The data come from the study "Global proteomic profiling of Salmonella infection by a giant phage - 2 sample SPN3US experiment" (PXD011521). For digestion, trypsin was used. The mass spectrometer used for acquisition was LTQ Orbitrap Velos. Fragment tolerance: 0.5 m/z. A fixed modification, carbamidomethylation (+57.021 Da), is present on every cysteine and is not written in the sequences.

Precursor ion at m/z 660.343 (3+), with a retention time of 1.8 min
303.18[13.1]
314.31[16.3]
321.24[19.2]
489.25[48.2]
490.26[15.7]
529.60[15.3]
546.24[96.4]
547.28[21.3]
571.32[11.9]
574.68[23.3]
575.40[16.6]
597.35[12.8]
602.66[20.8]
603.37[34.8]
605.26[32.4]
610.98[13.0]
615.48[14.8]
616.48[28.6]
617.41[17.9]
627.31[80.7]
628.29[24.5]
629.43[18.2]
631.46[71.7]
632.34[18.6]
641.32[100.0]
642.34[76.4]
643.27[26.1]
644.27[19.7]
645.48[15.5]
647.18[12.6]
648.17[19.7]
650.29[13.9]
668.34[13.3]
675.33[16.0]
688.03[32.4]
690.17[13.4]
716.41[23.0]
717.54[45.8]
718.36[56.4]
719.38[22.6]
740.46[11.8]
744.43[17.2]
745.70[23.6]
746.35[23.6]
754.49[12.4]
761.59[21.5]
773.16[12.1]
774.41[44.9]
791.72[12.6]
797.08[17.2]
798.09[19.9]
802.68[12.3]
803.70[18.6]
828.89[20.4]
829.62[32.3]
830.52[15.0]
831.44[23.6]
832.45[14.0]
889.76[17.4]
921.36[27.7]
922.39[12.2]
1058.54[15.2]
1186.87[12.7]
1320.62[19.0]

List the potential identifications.
VTDAAFIINLFDLGGEQR
Estimated confidence: 0.99

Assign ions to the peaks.
303.18,y2+
489.25,y4+
490.26,y4+ 13C
546.24,y5+
547.28,y5+ 13C
574.68,y10++
603.37,b11++
605.26,b6+
631.46,y11++
641.32,y6-H2O+
688.03,y12++
717.54,b13++
718.36,b7+
719.38,b7+ 13C
746.35,b14++
761.59,y13++
774.41,y7+ or b15++
797.08,y14++
831.44,b8+
921.36,y8+
922.39,y8+ 13C
1058.54,b10+
1320.62,b12+

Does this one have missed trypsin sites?
Zero missed sites.

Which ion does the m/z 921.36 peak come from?
The peak at m/z 921.36 is assigned to y8+, which represents the last 8 residues (FDLGGEQR), charge 1+.

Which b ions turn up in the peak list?
b6, b7, b8, b10, b11, b12, b13 and b14.

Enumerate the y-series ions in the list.
y2, y4, y5, y8, y10, y11, y12, y13 and y14.